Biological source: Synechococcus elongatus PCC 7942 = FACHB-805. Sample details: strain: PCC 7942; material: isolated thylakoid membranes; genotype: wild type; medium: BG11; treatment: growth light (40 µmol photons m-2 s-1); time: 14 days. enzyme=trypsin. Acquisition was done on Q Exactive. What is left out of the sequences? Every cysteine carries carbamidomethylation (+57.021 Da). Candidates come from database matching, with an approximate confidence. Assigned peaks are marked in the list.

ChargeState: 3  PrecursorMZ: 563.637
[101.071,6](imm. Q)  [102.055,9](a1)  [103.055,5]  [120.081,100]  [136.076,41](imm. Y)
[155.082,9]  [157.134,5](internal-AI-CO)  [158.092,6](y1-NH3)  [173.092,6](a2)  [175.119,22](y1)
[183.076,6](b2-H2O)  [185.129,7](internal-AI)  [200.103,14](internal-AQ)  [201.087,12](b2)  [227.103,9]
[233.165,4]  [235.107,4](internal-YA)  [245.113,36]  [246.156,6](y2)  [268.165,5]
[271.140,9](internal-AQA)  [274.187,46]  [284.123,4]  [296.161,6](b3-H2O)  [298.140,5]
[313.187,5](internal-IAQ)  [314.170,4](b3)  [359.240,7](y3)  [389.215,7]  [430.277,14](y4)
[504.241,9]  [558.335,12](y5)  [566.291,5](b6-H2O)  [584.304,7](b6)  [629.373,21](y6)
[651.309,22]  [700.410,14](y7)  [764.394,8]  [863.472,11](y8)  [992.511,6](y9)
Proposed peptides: {"EAIAQAIEYAAQAIAR": 0.99}
PTMs: none
Monoisotopic mass: 1687.8893 Da
Cleavages seen: 12 of 15
Taxon: Synechococcus elongatus
Measured neutral mass: 1687.889 Da
Residues the ladder does not order: E1-A2, A4-A6